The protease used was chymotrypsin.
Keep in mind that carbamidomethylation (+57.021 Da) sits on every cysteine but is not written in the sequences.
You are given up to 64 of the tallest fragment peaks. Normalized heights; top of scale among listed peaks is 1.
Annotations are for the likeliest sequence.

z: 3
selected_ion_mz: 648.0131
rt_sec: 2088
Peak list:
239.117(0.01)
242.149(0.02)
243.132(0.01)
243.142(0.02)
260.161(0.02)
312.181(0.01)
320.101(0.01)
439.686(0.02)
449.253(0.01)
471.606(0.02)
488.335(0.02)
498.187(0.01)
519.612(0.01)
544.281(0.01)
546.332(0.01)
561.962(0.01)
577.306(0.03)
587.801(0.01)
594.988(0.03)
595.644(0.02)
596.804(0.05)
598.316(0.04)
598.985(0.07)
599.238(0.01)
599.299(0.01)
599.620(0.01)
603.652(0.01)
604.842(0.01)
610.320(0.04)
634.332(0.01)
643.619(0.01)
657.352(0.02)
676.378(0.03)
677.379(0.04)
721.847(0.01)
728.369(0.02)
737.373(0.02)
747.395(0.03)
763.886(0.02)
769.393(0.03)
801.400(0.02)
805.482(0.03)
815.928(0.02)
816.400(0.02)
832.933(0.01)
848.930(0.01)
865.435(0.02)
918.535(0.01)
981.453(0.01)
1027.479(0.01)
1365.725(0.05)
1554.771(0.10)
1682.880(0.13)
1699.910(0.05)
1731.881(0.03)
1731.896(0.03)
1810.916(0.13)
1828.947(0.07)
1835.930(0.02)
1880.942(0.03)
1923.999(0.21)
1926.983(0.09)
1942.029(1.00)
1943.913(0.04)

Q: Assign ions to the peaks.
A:
  242.149 y2-H2O+
  243.132 y2-NH3+
  260.161 y2+
  449.253 b4+
  544.281 y14+++
  546.332 y5+
  577.306 b5+
  587.801 b10-H2O++
  596.804 b10++
  676.378 b6+
  747.395 y13++
  815.928 y14++
  832.933 b15-H2O++
  865.435 y8+
  1365.725 y12+
  1554.771 b14+
  1682.880 b15+
  1731.881 y15+
  1810.916 b16+
  1942.029 precursor+

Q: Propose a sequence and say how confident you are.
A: PLTHQVKICDFGSAKQL
How sure: 0.99